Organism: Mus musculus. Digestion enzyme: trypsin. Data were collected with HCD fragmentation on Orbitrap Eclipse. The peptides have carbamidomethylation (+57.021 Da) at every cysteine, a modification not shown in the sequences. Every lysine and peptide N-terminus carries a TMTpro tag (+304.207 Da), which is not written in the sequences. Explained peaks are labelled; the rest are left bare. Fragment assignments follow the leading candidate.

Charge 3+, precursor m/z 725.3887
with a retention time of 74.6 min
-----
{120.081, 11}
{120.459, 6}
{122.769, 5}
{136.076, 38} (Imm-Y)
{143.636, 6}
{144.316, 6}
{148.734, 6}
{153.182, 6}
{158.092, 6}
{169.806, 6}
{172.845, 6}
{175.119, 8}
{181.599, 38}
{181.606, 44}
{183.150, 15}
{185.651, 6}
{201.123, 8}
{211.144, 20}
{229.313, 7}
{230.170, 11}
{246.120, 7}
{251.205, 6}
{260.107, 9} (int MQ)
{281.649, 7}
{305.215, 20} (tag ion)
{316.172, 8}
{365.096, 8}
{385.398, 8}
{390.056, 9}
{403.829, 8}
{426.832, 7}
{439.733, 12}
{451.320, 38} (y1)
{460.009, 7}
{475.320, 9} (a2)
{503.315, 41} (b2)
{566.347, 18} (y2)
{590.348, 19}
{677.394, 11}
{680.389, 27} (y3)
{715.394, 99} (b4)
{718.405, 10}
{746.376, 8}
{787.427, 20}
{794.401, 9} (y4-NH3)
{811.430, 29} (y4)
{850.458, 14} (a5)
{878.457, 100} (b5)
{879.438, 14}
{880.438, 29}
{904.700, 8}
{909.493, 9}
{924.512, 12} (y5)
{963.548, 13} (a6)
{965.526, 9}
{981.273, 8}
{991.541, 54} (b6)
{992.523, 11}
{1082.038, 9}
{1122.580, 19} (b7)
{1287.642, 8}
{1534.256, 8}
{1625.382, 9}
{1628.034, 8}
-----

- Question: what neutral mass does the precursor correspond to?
  With 1.00728 as the proton mass, (m/z − 1.00728) × 3 = 2173.144 Da.

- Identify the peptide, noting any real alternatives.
  PTPDYLMQLMNDK - very high

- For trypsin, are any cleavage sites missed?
  None were missed.

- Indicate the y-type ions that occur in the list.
  y1, y2, y3, y4 and y5.

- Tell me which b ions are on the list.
  b2, b4, b5, b6 and b7.

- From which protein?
  KH domain-containing RNA-binding protein QKI (Qki, Q9QYS9), residues 13 to 25.